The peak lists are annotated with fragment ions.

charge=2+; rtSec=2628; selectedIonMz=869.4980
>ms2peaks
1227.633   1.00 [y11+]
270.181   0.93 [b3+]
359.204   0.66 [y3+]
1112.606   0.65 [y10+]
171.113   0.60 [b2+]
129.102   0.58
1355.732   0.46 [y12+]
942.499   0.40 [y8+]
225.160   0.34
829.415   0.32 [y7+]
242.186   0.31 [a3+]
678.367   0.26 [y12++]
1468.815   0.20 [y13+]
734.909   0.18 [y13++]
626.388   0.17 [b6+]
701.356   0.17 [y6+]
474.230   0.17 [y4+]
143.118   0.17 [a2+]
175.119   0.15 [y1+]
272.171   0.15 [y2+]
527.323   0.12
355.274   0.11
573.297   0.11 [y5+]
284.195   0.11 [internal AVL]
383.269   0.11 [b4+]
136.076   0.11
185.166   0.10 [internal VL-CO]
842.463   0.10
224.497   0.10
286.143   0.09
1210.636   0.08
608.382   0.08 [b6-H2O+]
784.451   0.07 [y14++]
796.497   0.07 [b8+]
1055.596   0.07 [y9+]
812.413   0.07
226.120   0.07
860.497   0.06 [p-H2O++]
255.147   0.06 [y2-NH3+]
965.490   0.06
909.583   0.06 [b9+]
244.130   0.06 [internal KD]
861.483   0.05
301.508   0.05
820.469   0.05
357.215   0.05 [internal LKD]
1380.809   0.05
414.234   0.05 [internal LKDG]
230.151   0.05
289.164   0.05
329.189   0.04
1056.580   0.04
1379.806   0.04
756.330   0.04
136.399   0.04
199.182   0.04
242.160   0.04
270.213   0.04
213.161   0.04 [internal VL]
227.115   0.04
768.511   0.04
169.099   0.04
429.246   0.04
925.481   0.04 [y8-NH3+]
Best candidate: VAVLKDGLLQQVDSPR
ID confidence: high, 99%
Modifications: none | Formula: C76H132N22O24 | Mass error: +1.7 ppm | Share of listed intensity explained: 76% | Bond coverage: 14 of 15 | Protein's organism: Streptomyces peucetius | Neutral mass: 1736.981 Da | Order taken from the database: V1-A2

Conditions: The sample material stems from Streptomyces peucetius subsp. caesius. The proteins were cleaved with trypsin. Measured on Q Exactive HF (HCD).